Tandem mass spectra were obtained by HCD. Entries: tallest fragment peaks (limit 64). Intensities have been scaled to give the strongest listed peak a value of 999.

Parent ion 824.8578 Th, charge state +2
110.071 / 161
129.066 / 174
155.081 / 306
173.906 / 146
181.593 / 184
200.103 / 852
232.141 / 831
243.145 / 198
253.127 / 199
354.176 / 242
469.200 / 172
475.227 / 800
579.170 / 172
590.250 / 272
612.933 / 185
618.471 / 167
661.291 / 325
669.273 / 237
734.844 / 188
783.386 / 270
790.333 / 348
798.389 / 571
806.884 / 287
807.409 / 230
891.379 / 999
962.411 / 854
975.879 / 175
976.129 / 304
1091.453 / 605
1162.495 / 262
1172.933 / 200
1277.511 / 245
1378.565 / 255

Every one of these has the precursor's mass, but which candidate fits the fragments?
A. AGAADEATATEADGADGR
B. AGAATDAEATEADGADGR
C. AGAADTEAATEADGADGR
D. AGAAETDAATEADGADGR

Candidate B: AGAATDAEATEADGADGR.

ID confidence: high
Identified fragments: {"891.379": "y9", "962.411": "y10", "200.103": "b3", "232.141": "y2", "475.227": "y5", "1091.453": "y11", "790.333": "y8", "661.291": "y7", "590.250": "y6", "1162.495": "y12", "1378.565": "y14", "1277.511": "y13", "354.176": "b5-H2O", "669.273": "b8-H2O", "253.127": "b4-H2O", "129.066": "b2", "469.200": "b6-H2O"}